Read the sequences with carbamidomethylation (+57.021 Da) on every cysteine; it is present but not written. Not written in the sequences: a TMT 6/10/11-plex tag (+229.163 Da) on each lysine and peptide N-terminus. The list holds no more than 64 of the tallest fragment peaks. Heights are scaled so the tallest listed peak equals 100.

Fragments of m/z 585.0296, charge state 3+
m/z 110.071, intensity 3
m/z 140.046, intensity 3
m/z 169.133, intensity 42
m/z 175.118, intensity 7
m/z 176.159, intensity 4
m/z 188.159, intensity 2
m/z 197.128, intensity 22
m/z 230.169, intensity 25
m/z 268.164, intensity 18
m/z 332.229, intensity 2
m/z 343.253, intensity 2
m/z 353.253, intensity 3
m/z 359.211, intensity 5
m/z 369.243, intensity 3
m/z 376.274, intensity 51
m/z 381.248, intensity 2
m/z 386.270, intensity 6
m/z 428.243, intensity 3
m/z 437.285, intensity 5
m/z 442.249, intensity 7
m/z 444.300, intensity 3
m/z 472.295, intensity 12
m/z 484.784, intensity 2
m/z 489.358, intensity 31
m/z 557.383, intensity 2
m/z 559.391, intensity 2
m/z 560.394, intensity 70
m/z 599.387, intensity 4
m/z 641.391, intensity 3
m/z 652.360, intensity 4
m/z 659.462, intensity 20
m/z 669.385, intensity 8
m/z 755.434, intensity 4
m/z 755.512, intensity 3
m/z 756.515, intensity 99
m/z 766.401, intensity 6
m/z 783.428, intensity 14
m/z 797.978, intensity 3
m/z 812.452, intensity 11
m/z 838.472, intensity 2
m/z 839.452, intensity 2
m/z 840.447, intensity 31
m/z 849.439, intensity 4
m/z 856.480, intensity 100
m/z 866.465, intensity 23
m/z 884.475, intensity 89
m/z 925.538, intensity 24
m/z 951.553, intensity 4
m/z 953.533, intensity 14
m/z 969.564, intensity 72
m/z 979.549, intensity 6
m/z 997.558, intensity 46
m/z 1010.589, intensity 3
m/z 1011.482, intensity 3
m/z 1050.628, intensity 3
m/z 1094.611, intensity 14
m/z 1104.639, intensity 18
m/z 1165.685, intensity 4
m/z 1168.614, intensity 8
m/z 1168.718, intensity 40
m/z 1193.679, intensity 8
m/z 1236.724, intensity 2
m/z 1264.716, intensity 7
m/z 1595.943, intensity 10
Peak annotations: 376.274 (y1 +K), 489.358 (y2 +I), 560.394 (y3 +A), 659.462 (y4 +V), 756.515 (y5 +P), 386.270 (b1 +R), 669.385 (b4 +PGE), 783.428 (b5 +N), 884.475 (b6 +T), 997.558 (b7 +I), 1094.611 (b8 +P), 1193.679 (b9 +V), 1264.716 (b10 +A), 652.360 (b4-NH3), 766.401 (b5-NH3), 866.465 (b6-H2O), 979.549 (b7-H2O), 641.391 (a4), 755.434 (a5), 856.480 (a6), 969.564 (a7), 1165.685 (a9), 1236.724 (a10), 169.133 (int(PV-CO)), 197.128 (int(PV)), 268.164 (int(PVA)), 381.248 (int(IPVA)), 230.169 (intact tag)
Possible identities: {"RPGENTIPVAIK": "confident"}
Elemental formula: C73[13C]8H139N19[15N]2O21
Precursor mass error: +0.4 ppm
Intensity explained: 76%
Bonds covered: 9 of 11
Species: Nematostella vectensis
Precursor neutral mass: 1752.067 Da
Order not shown by the fragments: P2-E4

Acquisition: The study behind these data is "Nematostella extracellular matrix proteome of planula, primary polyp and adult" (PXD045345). Sample species: Nematostella vectensis. Conditions of this sample: material: decellularized mesoglea (extracellular matrix). Digestion: trypsin. Source instrument: Q Exactive.